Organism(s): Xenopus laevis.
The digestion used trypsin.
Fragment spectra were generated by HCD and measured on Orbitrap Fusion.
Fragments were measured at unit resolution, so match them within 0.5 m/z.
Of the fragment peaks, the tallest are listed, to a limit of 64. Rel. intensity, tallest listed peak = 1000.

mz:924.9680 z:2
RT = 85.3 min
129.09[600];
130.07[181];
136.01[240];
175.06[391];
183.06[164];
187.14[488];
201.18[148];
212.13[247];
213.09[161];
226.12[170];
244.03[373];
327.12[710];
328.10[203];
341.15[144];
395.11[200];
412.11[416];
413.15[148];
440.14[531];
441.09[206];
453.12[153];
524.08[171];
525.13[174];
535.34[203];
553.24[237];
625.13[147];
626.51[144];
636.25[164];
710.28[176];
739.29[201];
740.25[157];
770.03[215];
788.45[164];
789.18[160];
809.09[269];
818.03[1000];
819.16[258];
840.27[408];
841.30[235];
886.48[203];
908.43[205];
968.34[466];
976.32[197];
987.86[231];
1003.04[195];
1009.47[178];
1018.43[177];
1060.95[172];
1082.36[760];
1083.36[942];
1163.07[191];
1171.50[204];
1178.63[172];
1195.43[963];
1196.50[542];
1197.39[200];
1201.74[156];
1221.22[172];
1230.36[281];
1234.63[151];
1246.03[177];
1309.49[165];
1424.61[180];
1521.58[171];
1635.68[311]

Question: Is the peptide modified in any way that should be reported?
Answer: The answer is no.

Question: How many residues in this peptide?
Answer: Peptide length = 16 residues.

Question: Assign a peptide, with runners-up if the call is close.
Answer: TIPNDILNQTNTAFMR (prob. 0.99)

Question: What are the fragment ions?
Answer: 175.06 y1, 187.14 a2, 453.12 y3, 524.08 b5-NH3 or y4, 625.13 y5, 636.25 b6-H2O, 739.29 y6, 818.03 y14^2, 840.27 y7, 841.30 y7+i, 968.34 y8, 1009.47 b9, 1082.36 y9, 1195.43 y10, 1196.50 y10+i

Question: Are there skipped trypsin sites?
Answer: None were missed.

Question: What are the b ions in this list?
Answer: b9.